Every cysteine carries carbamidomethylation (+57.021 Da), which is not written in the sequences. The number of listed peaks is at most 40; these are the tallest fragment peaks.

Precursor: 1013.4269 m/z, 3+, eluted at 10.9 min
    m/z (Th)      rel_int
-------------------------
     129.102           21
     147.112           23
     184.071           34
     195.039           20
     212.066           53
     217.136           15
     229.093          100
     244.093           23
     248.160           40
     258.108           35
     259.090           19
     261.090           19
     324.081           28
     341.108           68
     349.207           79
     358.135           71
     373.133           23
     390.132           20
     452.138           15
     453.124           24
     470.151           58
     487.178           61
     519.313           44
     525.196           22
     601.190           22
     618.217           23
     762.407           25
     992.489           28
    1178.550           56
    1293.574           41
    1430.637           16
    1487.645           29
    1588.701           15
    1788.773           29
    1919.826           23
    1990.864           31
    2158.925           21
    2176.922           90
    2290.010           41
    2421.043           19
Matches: {"NNEEMMIGEAMAETGHDGETENEGITTK": "99%"}
Modified residues: none
Monoisotopic mass: 3037.2587 Da
Intensity explained: 87%
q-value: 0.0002
Residues whose order the peaks leave open: G8-E9, A12-E13, G18-E19, T20-E23, G24-I25
Marked peaks: y1-H2O at 129.102 | y1 at 147.112 | b2-NH3 at 212.066 | b2 at 229.093 | int(NE) at 244.093 | y2 at 248.160 | int(GEA) at 258.108 | int(EE) at 259.090 | int(EM) at 261.090 | b3-NH3 at 341.108 | y3 at 349.207 | b3 at 358.135 | int(NEE) at 373.133 | int(EEM) at 390.132 | b4-NH3 at 470.151 | b4 at 487.178 | y5 at 519.313 | b5-NH3 at 601.190 | b5 at 618.217 | y9 at 992.489 | y11 at 1178.550 | y12 at 1293.574 | y13 at 1430.637 | y14 at 1487.645 | y15 at 1588.701 | y17 at 1788.773 | y18 at 1919.826 | y19 at 1990.864 | y21-H2O at 2158.925 | y21 at 2176.922 | y22 at 2290.010 | y23 at 2421.043

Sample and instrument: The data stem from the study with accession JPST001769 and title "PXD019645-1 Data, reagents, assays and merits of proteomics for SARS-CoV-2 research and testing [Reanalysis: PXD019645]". enzyme=trypsin. The peptides were measured on Orbitrap Fusion Lumos.